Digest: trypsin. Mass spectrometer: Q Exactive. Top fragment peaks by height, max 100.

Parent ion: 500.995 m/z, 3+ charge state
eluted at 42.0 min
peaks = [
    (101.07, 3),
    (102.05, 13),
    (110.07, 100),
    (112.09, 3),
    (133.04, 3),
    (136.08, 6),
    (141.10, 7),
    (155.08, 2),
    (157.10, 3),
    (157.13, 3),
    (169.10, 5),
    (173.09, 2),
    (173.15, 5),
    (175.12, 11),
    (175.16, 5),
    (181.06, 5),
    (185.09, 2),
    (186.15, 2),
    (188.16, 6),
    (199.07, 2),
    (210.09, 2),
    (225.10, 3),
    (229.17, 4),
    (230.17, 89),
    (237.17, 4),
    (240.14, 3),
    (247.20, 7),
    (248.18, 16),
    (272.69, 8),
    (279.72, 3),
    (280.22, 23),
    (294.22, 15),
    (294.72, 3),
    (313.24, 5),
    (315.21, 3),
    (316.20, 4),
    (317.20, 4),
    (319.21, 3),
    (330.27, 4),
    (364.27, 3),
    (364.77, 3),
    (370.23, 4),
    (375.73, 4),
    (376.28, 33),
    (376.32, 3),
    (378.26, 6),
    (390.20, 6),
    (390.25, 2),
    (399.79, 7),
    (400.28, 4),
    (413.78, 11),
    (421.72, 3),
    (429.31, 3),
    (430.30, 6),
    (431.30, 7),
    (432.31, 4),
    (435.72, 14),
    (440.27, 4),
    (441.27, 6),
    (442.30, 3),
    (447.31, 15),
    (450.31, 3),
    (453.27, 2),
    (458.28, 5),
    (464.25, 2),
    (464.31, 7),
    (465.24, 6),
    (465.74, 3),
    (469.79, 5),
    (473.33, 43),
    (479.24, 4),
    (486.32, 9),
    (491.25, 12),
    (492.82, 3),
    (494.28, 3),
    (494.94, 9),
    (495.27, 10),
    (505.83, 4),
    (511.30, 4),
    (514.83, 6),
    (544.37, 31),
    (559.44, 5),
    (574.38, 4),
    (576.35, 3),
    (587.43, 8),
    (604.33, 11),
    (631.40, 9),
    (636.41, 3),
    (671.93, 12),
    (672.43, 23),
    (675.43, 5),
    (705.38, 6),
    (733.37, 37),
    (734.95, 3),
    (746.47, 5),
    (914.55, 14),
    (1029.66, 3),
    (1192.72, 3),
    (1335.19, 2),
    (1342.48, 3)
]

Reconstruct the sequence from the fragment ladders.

Precursor (3+) at m/z 500.995: neutral mass 1499.963 Da.

y ladder, starting at 19.018 for water plus a proton, read from the C-terminus:
y1 376.28: +357.26 = K(+229.16)
y2 473.33: +97.05 = P
y3 574.38: +101.05 = T
y4 675.43: +101.05 = T
y5 746.47: +71.04 = A
y7 914.55: +168.08 = a gap (could be A + P, in either order)
Between the last y ion and the whole peptide (MH+): 586.42 = K(+229.16) with the terminal +229.16

These singly charged ions give only part of the sequence: [TMT6plex]-K[TMT6plex][168.08]ATTPK[TMT6plex].

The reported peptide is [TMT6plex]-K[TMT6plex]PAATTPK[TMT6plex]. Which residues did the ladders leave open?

Gap 168.08 -> PA (168.090)
The peptide's calculated mass is 1499.964 Da.

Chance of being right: 0.99
Annotation:
* 230.17 = whole tag
* 237.17 = y2 2+
* 294.22 = b1 2+
* 376.28 = y1
* 378.26 = b3 2+
* 413.78 = b4 2+
* 464.31 = b5 2+
* 473.33 = y2
* 505.83 = b6-H2O 2+
* 514.83 = b6 2+
* 559.44 = a1
* 574.38 = y3
* 587.43 = b1
* 675.43 = y4
* 746.47 = y5
* 914.55 = y7
Probable second peptide in the scan: [TMT6plex]-C[Carbamidomethyl]TLEHSPAK[TMT6plex]/3 at m/z 500.95, with y2 447.31, b2 491.25, y3 544.37, b3 604.33, y4 631.40, b4 733.37